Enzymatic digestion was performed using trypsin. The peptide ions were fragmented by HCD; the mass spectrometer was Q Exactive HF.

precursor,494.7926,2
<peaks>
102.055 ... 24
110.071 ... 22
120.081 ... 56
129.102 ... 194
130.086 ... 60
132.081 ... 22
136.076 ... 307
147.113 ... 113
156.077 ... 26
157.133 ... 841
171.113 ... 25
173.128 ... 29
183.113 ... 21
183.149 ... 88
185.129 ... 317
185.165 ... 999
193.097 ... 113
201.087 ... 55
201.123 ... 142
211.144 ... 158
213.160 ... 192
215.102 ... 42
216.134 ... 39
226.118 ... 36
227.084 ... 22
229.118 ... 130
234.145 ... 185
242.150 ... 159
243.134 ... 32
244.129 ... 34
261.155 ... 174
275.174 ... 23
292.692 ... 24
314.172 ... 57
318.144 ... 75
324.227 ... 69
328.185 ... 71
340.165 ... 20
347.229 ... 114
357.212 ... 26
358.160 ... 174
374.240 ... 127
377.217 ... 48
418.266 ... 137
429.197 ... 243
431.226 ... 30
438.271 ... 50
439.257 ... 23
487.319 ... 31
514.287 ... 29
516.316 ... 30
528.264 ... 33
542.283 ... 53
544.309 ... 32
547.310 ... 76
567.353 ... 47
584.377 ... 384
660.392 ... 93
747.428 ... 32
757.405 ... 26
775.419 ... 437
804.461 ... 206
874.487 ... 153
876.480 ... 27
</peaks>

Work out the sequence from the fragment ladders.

The neutral mass of the precursor (m/z 494.7926, 2+) is 987.571 Da.

y series (read from the C-terminus; start 19.018, water plus a proton):
y1 147.113: +128.095 = K
y2 261.155: +114.042 = N
y3 374.240: +113.085 = L/I
y4 487.319: +113.079 = L/I
y5 584.377: +97.058 = P
y7 804.461: +220.084 = a gap (could be G + Y, in either order)
Beyond the last y ion, up to the whole peptide (MH+): 184.12 = a gap (could be A + L/I, in either order)

b ladder (N-terminus first), start = proton (1.007):
b2 185.129: +184.122 = a gap (could be A + L/I, in either order)
b3 242.150: +57.021 = G

From b 242.150, y 584.377 and the neutral mass: 163.06 = Y

So far the sequence reads [gap 184.122]GYPLLNK, with masses in place of the unread parts. Each L may be isoleucine.

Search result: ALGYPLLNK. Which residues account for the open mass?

AL accounts for the 184.122 gap (calc. 184.121).
Total: 987.575 Da calculated, 987.571 Da from the precursor.

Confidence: very strong, 98%
Fragment matches:
129.102  y1-H2O
130.086  y1-NH3
136.076  Imm-Y
147.113  y1
157.133  a2
185.129  b2
242.150  b3
244.129  y2-NH3
261.155  y2
292.692  y5++
318.144  int. GYP
324.227  int. PLL
357.212  y3-NH3
374.240  y3
431.226  int. LGYP
438.271  int. PLLN
487.319  y4
567.353  y5-NH3
584.377  y5
804.461  y7
Further peaks fit a co-eluting peptide: IVDLEALSK, 2+, precursor 494.29. Ions: b2 213.160, y2 234.145, b3 328.185, y3 347.229, y4 418.266, y5 547.310, y6 660.392, y7 775.419, y8 874.487